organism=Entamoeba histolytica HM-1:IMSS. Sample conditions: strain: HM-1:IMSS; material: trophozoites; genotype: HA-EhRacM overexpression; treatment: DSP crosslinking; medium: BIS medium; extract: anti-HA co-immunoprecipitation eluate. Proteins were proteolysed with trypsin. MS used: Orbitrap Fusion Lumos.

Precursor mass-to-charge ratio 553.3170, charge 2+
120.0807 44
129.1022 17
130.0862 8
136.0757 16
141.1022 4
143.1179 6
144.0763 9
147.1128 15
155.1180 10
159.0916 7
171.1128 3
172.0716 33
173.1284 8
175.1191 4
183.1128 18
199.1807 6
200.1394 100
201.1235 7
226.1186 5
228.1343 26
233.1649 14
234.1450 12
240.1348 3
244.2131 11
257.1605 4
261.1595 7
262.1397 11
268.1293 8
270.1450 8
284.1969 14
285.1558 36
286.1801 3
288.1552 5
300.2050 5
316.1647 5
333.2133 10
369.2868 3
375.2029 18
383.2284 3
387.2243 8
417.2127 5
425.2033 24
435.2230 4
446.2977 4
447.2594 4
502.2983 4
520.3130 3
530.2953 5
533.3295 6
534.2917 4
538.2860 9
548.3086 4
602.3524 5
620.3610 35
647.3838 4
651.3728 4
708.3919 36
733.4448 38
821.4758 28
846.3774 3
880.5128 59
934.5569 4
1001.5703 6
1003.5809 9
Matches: {"NGLIGLIYDK": 0.99}
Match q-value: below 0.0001 | Organism: Entamoeba histolytica | Residues whose order the peaks leave open: N1-G2
Marked peaks: 147.1128 (y1); 262.1397 (y2); 425.2033 (y3); 538.2860 (y4); 651.3728 (y5); 708.3919 (y6); 821.4758 (y7); 934.5569 (y8); 172.0716 (b2); 285.1558 (b3); 129.1022 (y1-18); 130.0862 (y1-17); 268.1293 (b3-17); 144.0763 (a2); 257.1605 (a3); 284.1969 (int(GLI)); 447.2594 (int(GLIY)); 136.0757 (immonium Y)